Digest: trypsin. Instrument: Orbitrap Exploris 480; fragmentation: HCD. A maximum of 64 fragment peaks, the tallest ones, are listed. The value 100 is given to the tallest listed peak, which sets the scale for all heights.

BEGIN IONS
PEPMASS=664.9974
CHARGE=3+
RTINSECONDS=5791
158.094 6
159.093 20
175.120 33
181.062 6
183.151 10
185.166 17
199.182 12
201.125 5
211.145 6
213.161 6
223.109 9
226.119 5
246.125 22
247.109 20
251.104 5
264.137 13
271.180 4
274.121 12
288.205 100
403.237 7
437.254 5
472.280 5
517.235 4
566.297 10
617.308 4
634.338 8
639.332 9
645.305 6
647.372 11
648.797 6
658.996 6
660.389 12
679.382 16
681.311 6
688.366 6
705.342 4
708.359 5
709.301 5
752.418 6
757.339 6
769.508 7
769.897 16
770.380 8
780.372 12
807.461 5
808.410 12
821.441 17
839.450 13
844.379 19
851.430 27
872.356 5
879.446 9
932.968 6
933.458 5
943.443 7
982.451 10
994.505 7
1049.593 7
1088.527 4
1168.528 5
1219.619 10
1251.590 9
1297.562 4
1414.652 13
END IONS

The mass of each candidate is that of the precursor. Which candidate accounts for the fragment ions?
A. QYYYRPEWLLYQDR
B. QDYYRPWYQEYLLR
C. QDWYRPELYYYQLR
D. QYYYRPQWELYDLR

Answer: D, QYYYRPQWELYDLR.

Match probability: 99%
Ions assigned:
288.205: y2
175.120: y1
851.430: y12++
159.093: imm W
844.379: b12-H2O++
769.897: y11++
679.382: y5
264.137: a2
274.121: b2-H2O
982.451: b7-NH3
1219.619: y9
566.297: y4
994.505: y7
403.237: y3
648.797: b9-H2O++
658.996: parent-H2O+++
688.366: y10++
932.968: y13++
757.339: b5-NH3
158.094: y1-NH3
226.119: internal-PQ
1168.528: b8-NH3
705.342: b10-H2O++
271.180: y2-NH3
1297.562: b9-NH3